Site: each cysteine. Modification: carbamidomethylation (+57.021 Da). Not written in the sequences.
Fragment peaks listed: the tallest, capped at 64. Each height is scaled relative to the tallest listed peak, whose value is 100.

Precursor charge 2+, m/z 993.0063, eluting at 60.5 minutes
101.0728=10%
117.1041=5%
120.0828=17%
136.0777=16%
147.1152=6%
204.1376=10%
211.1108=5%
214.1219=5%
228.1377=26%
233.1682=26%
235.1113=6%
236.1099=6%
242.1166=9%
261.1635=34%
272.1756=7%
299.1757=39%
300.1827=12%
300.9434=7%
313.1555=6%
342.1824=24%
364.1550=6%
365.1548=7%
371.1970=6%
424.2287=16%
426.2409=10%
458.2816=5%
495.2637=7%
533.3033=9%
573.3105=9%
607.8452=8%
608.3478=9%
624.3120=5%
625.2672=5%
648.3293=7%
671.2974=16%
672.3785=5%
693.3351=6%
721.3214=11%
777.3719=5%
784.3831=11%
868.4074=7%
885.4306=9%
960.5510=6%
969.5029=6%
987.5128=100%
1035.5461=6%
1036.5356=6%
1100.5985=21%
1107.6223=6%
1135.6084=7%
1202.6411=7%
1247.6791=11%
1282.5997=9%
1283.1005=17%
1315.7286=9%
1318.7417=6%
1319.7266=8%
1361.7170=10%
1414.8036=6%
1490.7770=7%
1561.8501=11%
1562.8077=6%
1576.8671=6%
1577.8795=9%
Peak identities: 120.0828 immonium F, 136.0777 immonium Y, 147.1152 y(1), 204.1376 y(2), 233.1682 a(2), 235.1113 int(YA), 261.1635 b(2), 364.1550 int(YAE), 424.2287 b(3), 495.2637 b(4), 533.3033 y(5), 624.3120 b(5), 648.3293 y(6), 671.2974 int(PIEDTD), 777.3719 y(7), 868.4074 b(7)-NH3, 885.4306 b(7), 969.5029 y(9)-H2O, 987.5128 y(9), 1100.5985 y(10), 1247.6791 y(11), 1361.7170 y(12)
First choice: FLYAENFIPIEDTDIGK
Reliability: 0.90
Modified residues: none
Formula: C93H137N19O29
Monoisotopic mass: 1983.9830 Da
Share of listed intensity explained: 48%
Bonds covered: 12 of 16
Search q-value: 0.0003

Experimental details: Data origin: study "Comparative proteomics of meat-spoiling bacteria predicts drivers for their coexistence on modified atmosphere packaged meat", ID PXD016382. The sample: material: bacterial cells; medium: meat simulation medium; time: exponential growth phase. Enzyme: trypsin. MS/MS on Q Exactive HF-X, fragmentation by HCD.